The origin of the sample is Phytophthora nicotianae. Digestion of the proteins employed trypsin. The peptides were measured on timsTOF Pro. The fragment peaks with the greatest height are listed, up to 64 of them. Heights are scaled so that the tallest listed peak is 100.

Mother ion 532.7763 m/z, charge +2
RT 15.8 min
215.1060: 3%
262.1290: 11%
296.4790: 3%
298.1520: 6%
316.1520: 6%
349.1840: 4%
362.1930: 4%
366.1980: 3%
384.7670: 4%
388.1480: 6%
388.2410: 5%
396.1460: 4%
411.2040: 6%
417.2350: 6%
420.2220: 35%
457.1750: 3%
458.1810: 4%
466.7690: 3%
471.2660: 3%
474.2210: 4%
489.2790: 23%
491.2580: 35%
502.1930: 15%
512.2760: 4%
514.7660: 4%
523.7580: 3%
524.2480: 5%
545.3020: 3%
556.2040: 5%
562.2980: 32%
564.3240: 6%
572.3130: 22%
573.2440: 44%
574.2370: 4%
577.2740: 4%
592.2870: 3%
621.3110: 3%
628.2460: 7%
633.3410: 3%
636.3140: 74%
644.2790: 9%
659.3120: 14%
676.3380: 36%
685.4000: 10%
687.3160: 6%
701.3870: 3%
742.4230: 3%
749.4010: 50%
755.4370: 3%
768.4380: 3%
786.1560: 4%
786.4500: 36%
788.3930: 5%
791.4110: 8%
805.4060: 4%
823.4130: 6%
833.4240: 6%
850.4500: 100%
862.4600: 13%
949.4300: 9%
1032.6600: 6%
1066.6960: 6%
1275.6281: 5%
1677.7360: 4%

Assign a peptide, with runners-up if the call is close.
1. DVTLM[Oxidation]TNVR (prob. 95%)

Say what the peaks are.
{"b2+": 215.1060, "b3+": 316.1520, "y6-H2O++": 366.1980, "y4-H2O+": 471.2660, "y4+": 489.2790, "b5-CH4SO+": 512.2760, "y5+": 636.3140, "b6-H2O+": 659.3120, "y6-CH4SO+": 685.4000, "y6+": 749.4010, "y7-CH4SO+": 786.4500, "y7-NH3+": 833.4240, "y7+": 850.4500}